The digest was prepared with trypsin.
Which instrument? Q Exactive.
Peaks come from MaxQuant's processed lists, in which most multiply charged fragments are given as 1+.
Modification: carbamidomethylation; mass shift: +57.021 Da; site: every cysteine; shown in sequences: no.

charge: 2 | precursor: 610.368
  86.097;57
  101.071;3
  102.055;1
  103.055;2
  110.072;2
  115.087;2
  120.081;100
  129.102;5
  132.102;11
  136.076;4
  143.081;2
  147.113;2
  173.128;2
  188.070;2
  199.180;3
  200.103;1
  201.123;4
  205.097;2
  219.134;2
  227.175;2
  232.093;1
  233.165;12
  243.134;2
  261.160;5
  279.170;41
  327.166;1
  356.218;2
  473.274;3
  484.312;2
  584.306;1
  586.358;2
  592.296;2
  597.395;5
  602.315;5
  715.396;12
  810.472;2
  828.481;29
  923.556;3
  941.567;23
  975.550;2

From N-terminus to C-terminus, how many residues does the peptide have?
Number of residues: 11.

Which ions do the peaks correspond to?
{"y1 +I": 132.102, "y2 +F": 279.170, "b3 +SGS": 232.093, "b5 +LK": 473.274, "b6 +E": 602.315, "b7 +I": 715.396, "b8 +L": 828.481, "b9 +I": 941.567, "y2-H2O": 261.160, "b4-H2O": 327.166, "b6-H2O": 584.306, "b8-H2O": 810.472, "b9-H2O": 923.556, "internal SL-CO": 173.128, "internal IL-CO": 199.180, "internal SL": 201.123, "internal IL": 227.175, "internal EI": 243.134, "internal EIL": 356.218, "internal LKEI": 484.312, "imm. L/I": 86.097, "imm. E": 102.055, "imm. F": 120.081}

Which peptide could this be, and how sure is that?
#1 SGSLKEILIFI (99%)

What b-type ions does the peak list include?
b3, b5, b6, b7, b8 and b9.

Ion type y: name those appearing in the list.
y1 and y2.

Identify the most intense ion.
The peak at m/z 120.081 is imm. F: the immonium ion of phenylalanine.